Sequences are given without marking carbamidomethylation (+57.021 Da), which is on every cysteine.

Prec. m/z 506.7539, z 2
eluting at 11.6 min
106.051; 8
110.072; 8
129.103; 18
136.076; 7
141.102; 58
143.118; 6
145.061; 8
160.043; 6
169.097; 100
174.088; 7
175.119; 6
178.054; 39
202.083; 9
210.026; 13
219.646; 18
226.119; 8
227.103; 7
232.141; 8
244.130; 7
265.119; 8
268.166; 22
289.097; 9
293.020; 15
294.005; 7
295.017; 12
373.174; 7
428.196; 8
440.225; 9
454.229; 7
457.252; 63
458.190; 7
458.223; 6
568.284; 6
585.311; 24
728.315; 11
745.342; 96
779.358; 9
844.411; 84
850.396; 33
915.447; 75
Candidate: PAVCQPQGR
Confidence: 99%
Precursor mass error: +1.2 ppm
Bonds covered: 7 of 8
Taxon: Homo sapiens
Measured neutral mass: 1011.493 Da
Order not fixed by the main ion series: P6-Q7
Assigned peaks: b2 (169.097); y6 (745.342); y7 (844.411); y8 (915.447); y4 (457.252); a2 (141.102); y5 (585.311); b3 (268.166); y6-NH3 (728.315); y4-NH3 (440.225); internal CQ (289.097); b4 (428.196); internal QP (226.119); y2 (232.141); y6++ (373.174); y5-NH3 (568.284); y8++ (458.223); y1 (175.119)

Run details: The sample derives from Homo sapiens. Sample details: material: skin epidermis. The digesting enzyme was trypsin. Instrument and fragmentation method: Q Exactive, HCD.